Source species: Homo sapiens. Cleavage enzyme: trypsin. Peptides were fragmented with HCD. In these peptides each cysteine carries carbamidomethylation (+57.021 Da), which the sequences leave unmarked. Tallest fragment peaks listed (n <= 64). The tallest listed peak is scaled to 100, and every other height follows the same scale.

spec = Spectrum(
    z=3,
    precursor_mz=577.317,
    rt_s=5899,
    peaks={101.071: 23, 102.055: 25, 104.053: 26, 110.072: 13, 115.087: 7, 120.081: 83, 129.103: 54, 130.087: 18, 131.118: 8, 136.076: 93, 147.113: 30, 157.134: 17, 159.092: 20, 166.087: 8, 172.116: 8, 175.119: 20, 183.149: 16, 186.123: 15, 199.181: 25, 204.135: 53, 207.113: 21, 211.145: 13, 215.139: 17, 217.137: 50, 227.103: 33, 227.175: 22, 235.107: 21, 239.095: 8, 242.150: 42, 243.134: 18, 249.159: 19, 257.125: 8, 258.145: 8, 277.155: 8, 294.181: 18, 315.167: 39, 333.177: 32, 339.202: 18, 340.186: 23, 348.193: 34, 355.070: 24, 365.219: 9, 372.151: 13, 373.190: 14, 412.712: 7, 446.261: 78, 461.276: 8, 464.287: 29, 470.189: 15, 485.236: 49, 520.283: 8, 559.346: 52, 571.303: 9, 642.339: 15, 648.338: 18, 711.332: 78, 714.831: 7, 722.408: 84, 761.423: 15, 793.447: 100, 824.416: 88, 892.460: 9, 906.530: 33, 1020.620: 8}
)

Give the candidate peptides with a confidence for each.
* IQQDPELLAYILEGK, probability 0.99

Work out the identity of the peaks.
101.071 = imm(Q), 102.055 = imm(E), 129.103 = y1-18, 130.087 = y1-17, 136.076 = imm(Y), 147.113 = y1, 186.123 = y2-18, 199.181 = internal LL-28, 204.135 = y2, 207.113 = internal AY-28, 215.139 = internal EL-28, 227.103 = internal PE, 227.175 = internal LL, 235.107 = internal AY, 242.150 = b2, 243.134 = internal EL, 249.159 = internal YI-28, 257.125 = internal QQ, 277.155 = internal YI, 315.167 = y3-18, 333.177 = y3, 340.186 = internal PEL, 348.193 = internal LAY, 372.151 = internal QQD, 446.261 = y4, 461.276 = internal LLAY, 470.189 = internal QDPE, 485.236 = b4, 559.346 = y5, 711.332 = b6, 722.408 = y6, 793.447 = y7, 824.416 = b7, 906.530 = y8
Another precursor seems to contribute: MLPLQGAQMLQMLEK (3+), giving 520.283 = y4, 648.338 = y5, 761.423 = y6, 892.460 = y7